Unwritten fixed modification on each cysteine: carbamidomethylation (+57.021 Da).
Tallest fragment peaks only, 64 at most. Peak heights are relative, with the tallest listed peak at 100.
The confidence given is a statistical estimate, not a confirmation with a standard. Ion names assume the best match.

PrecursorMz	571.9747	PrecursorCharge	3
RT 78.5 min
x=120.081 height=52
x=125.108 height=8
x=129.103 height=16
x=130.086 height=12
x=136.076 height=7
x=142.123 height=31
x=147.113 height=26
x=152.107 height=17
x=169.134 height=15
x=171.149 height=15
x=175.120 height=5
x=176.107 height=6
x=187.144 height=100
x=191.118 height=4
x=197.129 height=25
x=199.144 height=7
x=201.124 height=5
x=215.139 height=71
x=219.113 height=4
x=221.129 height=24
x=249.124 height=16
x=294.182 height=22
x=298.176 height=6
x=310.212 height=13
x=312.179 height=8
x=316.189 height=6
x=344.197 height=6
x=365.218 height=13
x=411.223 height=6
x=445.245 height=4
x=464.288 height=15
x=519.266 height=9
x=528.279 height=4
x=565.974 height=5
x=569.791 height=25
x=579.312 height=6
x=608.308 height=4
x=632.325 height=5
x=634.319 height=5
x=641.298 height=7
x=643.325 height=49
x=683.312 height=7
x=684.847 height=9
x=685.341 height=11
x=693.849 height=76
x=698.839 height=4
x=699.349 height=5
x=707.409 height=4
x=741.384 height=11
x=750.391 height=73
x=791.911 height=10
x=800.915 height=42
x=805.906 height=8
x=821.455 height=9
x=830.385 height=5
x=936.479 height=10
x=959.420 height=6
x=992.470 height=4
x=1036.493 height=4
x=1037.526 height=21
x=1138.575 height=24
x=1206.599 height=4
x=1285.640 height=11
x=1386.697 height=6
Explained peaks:
120.081 → F immonium
129.103 → y1-H2O
130.086 → y1-NH3
147.113 → y1
187.144 → a2
191.118 → int. AF-CO
197.129 → b2-H2O
215.139 → b2
219.113 → int. AF
221.129 → int. TF-CO
249.124 → int. TF
294.182 → y2
298.176 → int. TLT-H2O
310.212 → b3-H2O
316.189 → int. TLT
365.218 → y3
464.288 → y4
519.266 → y9^2+
565.974 → parent-H2O^3+
569.791 → y10^2+
579.312 → y5
634.319 → y11-H2O^2+
643.325 → y11^2+
684.847 → y12-H2O^2+
685.341 → y12-NH3^2+
693.849 → y12^2+
707.409 → y6
741.384 → y13-H2O^2+
750.391 → y13^2+
791.911 → y14-H2O^2+
800.915 → y14^2+
821.455 → y7
936.479 → y8
1037.526 → y9
1138.575 → y10
1285.640 → y11
1386.697 → y12
Proposed peptides:
#1 LTLTFTTDNKDVAFK (confidence 0.99)
Molecular formula: C78H124N18O25
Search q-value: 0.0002
Source protein: Lmp-1 (WBGene00273292, A0A2A6C533)
Protein's organism: Pristionchus pacificus
Observed mass: 1712.902 Da
Stretches of unproven order: none

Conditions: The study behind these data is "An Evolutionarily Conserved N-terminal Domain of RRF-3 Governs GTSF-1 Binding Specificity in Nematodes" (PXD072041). The study's record names Caenorhabditis briggsae and Pristionchus pacificus. The digestion used trypsin. Instrument: Q Exactive Plus; fragmentation: HCD.